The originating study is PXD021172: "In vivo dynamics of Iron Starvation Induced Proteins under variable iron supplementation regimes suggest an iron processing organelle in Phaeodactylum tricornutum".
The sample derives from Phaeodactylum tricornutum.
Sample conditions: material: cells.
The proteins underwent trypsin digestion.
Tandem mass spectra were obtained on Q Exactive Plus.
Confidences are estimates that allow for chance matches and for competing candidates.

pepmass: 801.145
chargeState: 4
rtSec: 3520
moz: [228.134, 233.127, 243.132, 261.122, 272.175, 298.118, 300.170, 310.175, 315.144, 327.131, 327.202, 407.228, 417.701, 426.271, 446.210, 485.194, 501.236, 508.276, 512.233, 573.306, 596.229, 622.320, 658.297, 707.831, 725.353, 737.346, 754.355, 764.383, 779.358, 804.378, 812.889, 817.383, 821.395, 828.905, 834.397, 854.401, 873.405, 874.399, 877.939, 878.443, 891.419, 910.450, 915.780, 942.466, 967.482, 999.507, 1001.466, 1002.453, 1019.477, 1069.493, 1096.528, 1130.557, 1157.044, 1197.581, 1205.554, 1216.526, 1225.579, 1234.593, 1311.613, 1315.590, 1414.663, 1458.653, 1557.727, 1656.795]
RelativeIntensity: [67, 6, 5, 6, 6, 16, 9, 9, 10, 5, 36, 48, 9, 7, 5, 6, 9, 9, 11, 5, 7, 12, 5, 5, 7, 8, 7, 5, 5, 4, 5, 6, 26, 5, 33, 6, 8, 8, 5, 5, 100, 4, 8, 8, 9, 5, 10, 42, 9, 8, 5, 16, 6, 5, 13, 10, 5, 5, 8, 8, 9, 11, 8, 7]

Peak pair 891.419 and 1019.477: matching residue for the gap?
Gap 128.058: glutamine (Q), residue mass 128.059.

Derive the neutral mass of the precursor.
3200.551 Da, found by subtracting 1.00728 from the m/z and multiplying the difference by 4.

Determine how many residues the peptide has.
Peptide length = 28 residues.

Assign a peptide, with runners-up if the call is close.
VQVVM[Oxidation]NTEGRPLDADIELWQGPDNTPYK
Probability correct: 0.99

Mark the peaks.
891.42 y8, 228.13 b2, 407.23 y3, 1002.45 y9-NH3, 327.20 b3, 834.40 y7, 821.40 b15^2, 1130.56 b10, 1205.55 y10, 622.32 y5, 512.23 internal PLDAD, 315.14 internal WQ, 1001.47 y9-H2O, 310.18 y2, 508.28 y4, 417.70 y7^2, 1019.48 y9, 300.17 internal LW, 501.24 y9-H2O^2, 737.35 y6, 874.40 y8-NH3, 942.47 b17^2, 873.41 y8-H2O, 426.27 b4, 261.12 internal PY, 272.18 internal LW-CO, 233.13 internal PY-CO, 243.13 internal IE, 878.44 b16^2 isotope, 327.13 internal PDN, 812.89 b15-NH3^2, 573.31 b5, 446.21 y8^2, 877.94 b16^2

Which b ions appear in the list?
b2, b3, b4, b5, b10, b15, b16 and b17.